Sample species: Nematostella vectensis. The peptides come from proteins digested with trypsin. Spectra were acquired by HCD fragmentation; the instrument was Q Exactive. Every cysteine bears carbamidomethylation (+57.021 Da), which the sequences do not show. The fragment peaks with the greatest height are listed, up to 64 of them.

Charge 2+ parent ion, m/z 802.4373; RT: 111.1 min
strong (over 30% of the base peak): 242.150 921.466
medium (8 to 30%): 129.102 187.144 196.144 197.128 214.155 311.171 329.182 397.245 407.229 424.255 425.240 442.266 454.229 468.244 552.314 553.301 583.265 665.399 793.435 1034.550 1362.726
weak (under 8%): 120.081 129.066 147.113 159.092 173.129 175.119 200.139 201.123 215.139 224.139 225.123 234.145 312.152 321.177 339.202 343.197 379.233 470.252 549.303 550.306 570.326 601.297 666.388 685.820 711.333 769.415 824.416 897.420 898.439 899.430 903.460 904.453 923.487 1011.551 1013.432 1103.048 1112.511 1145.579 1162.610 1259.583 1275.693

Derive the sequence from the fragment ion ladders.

Neutral mass 1602.860 Da (precursor m/z 802.4373, 2+).

y ladder from the C-terminus, baseline water + proton = 19.018:
y1 147.113: +128.095 = K
y2 234.145: +87.032 = S
y3 321.177: +87.032 = S
y4 468.244: +147.067 = F
y6 711.333: +243.089 = a gap consistent with D + Q, or E + N, or G + W
y7 824.416: +113.083 = L/I
y8 921.466: +97.050 = P
y9 1034.550: +113.084 = L/I
y10 1162.610: +128.060 = Q
y11 1275.693: +113.083 = L/I
y12 1362.726: +87.033 = S
Last y -> MH+ (whole peptide): 241.14 = a gap consistent with L/I + Q

With a proton (1.007) as the starting point, the b ladder from the N-terminus reads:
b2 242.150: +241.143 = a gap consistent with L/I + Q
b3 329.182: +87.032 = S
b4 442.266: +113.084 = L/I
b5 570.326: +128.060 = Q

Reading, N- to C-terminus: [gap 241.143]SLQLPL[gap 243.089]FSSK (unresolved stretches are given as masses). Each L may be isoleucine.

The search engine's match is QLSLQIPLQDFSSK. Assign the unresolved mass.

241.143 = QL (calculated 241.143)
243.089 = QD (calculated 243.086)
Calculated mass 1602.862 Da; observed 1602.860 Da.

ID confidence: 99%
Annotated peaks: 147.113 (y1), 234.145 (y2), 321.177 (y3), 468.244 (y4), 711.333 (y6), 824.416 (y7), 921.466 (y8), 1034.550 (y9), 1162.610 (y10), 1275.693 (y11), 1362.726 (y12), 242.150 (b2), 329.182 (b3), 442.266 (b4), 570.326 (b5), 129.102 (y1-H2O), 903.460 (y8-H2O), 1145.579 (y10-NH3), 224.139 (b2-H2O), 225.123 (b2-NH3), 311.171 (b3-H2O), 312.152 (b3-NH3), 424.255 (b4-H2O), 425.240 (b4-NH3), 552.314 (b5-H2O), 553.301 (b5-NH3), 665.399 (b6-H2O), 666.388 (b6-NH3), 214.155 (a2), 793.435 (precursor-H2O^2), 173.129 (internal LS-CO), 201.123 (internal LS), 339.202 (internal QIP), 454.229 (internal PLQD), 601.297 (internal PLQDF), 120.081 (imm(F))